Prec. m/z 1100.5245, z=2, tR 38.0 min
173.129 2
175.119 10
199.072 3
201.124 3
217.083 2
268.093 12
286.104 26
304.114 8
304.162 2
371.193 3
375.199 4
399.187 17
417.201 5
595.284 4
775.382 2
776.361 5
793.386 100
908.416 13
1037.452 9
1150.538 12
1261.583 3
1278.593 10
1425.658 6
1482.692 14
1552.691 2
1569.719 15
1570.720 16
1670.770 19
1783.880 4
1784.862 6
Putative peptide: DTSLLTSGFQLEDPTGYAER
Match probability: 0.99
Modifications: none
Formula: C95H146N24O36
Species: Leishmania mexicana
Precursor neutral mass: 2199.034 Da
Order not shown by the fragments: D1-T2, P14-T15, G16-Y17
Peak annotations:
173.129,internal-SL-CO
175.119,y1+
199.072,b2-H2O+
201.124,internal-SL
217.083,b2+
286.104,b3-H2O+
304.114,b3+
304.162,y2+
371.193,internal-QLE
375.199,y3+
399.187,b4-H2O+
417.201,b4+
595.284,y5+
775.382,b8+
776.361,y7-NH3+
793.386,y7+
908.416,y8+
1037.452,y9+
1150.538,y10+
1261.583,y11-NH3+
1278.593,y11+
1425.658,y12+
1482.692,y13+
1552.691,y14-NH3+
1569.719,y14+
1570.720,y14+ isotope
1670.770,y15+

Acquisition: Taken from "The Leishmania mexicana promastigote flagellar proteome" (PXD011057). The specimen is from Leishmania mexicana MHOM/GT/2001/U1103. Sample conditions: run type: fraction series; time: promastigote stage; material: deflagellated cell bodies; extract: detergent-soluble (1% octylglucoside supernatant); fraction: gel slice 3. The digesting enzyme was trypsin. Instrument for these spectra: Q Exactive.